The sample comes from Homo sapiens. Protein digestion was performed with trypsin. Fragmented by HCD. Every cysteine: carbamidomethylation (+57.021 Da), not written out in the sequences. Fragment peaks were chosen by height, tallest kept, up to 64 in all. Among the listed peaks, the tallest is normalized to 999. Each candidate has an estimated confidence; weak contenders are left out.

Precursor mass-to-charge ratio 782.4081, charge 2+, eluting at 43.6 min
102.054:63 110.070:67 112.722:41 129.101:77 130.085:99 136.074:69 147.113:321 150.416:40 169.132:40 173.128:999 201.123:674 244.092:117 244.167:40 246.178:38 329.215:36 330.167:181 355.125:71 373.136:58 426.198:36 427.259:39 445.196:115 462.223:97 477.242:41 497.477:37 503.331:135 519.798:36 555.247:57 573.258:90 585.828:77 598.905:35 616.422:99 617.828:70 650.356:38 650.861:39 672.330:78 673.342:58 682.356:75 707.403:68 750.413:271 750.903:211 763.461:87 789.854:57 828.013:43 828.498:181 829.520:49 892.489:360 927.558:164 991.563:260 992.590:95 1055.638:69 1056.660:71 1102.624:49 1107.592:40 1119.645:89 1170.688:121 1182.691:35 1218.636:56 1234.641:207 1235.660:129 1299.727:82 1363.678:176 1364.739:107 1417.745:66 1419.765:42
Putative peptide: SLEDQVEM[+15.9949]LRTVK (confidence 0.99)
PTMs: oxidation on M8
Calculated monoisotopic mass: 1562.7974 Da
Matched intensity: 69%
From protein: Glucosidase 2 subunit beta (PRKCSH, P14314)
Measured neutral mass: 1562.802 Da
Stretches of unproven order: S1-L2, R10-T11
Fragment annotation:
102.054 63 imm E
110.070 67 unassigned
112.722 41 unassigned
129.101 77 y1-H2O+
130.085 99 y1-NH3+
136.074 69 unassigned
147.113 321 y1+
150.416 40 unassigned
169.132 40 unassigned
173.128 999 a2+
201.123 674 b2+
244.092 117 internal DQ
244.167 40 unassigned
246.178 38 y2+
329.215 36 y3-H2O+
330.167 181 b3+
355.125 71 internal EDQ-H2O
373.136 58 internal EDQ
426.198 36 unassigned
427.259 39 unassigned
445.196 115 b4+
462.223 97 unassigned
477.242 41 unassigned
497.477 37 unassigned
503.331 135 y4+
519.798 36 unassigned
555.247 57 b5-H2O+
573.258 90 b5+
585.828 77 y10-CH4SO++
598.905 35 unassigned
616.422 99 y5+
617.828 70 y10++
650.356 38 unassigned
650.861 39 unassigned
672.330 78 b6+
673.342 58 y11-H2O++
682.356 75 y11++
707.403 68 unassigned
750.413 271 parent-CH4SO++
750.903 211 unassigned
763.461 87 y6+
789.854 57 unassigned
828.013 43 unassigned
828.498 181 y7-CH4SO+
829.520 49 unassigned
892.489 360 y7+
927.558 164 unassigned
991.563 260 y8+
992.590 95 unassigned
1055.638 69 unassigned
1056.660 71 unassigned
1102.624 49 unassigned
1107.592 40 unassigned
1119.645 89 unassigned
1170.688 121 unassigned
1182.691 35 unassigned
1218.636 56 unassigned
1234.641 207 y10+
1235.660 129 unassigned
1299.727 82 unassigned
1363.678 176 y11+
1364.739 107 unassigned
1417.745 66 unassigned
1419.765 42 unassigned